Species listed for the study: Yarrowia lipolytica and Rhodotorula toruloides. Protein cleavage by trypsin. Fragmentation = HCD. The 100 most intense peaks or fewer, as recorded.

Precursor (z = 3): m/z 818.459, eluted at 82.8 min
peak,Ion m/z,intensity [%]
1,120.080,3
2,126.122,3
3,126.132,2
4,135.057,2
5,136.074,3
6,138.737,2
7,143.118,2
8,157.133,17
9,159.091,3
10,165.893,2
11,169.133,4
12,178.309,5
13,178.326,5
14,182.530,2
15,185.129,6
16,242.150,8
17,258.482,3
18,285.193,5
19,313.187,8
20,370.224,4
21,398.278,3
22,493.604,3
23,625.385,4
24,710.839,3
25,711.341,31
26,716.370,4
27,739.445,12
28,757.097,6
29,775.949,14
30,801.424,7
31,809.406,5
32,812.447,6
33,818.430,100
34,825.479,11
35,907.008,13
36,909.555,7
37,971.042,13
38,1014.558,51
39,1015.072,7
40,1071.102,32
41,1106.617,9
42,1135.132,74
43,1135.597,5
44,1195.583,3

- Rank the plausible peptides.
  AIGALSQYVWDRALGLPIERPK
Reliability: 99%

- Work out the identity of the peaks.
  739.45 -> y6+; 370.22 -> y6++; 909.56 -> y8+ +GL; 625.39 -> y11++ +RAL; 775.95 -> y13++ +WD; 825.48 -> y14++ +V; 907.01 -> y15++ +Y; 971.04 -> y16++ +Q; 1014.56 -> y17++ +S; 1071.10 -> y18++ +L; 1106.62 -> y19++ +A; 1135.13 -> y20++ +G; 185.13 -> b2+ +AI; 242.15 -> b3+ +G; 313.19 -> b4+ +A; 716.37 -> b13++; 801.42 -> b15++ +LG; 157.13 -> a2+; 285.19 -> a4+; 812.45 -> precursor-H2O+++; 136.07 -> imm. Y; 159.09 -> imm. W